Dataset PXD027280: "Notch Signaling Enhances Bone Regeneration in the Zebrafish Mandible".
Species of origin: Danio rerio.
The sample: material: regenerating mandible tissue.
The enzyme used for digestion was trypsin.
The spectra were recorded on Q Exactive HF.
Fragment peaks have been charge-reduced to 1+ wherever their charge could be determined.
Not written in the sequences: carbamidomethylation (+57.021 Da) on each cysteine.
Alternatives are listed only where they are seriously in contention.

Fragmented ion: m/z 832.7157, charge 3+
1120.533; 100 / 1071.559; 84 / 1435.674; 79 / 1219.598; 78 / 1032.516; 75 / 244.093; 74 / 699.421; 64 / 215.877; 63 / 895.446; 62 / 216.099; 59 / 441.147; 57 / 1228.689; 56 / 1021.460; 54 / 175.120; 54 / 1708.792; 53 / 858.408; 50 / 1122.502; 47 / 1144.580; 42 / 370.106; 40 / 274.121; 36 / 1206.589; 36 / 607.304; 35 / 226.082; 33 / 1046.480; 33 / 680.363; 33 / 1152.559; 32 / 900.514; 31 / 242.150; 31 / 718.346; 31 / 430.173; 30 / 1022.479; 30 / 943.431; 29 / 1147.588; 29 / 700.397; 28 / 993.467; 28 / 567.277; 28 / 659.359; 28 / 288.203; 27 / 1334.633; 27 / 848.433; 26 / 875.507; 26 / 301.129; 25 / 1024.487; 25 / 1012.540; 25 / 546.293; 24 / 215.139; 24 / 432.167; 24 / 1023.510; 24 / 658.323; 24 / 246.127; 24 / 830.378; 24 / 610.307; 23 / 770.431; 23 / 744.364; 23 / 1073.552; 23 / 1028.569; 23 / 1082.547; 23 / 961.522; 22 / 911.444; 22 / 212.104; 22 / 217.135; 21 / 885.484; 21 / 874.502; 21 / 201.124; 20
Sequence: NEWNMLCITDVVYNHTASNSK
Conf.: high
Calculated mass: 2495.1209 Da; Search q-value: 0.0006; Protein's organism: Danio rerio; Residues the ladder does not order: N1-E2, N4-M5, C7-I8, T16-K21
Assigned peaks: 216.099 (a2), 226.082 (b2-H2O), 244.093 (b2), 430.173 (b3), 432.167 (int(WNM)), 607.304 (y6), 610.307 (y11 2+), 718.346 (y13 2+), 744.364 (y7), 858.408 (y8), 911.444 (y16 2+), 1021.460 (y9), 1120.533 (y10), 1219.598 (y11), 1334.633 (y12), 1435.674 (y13), 1708.792 (y15)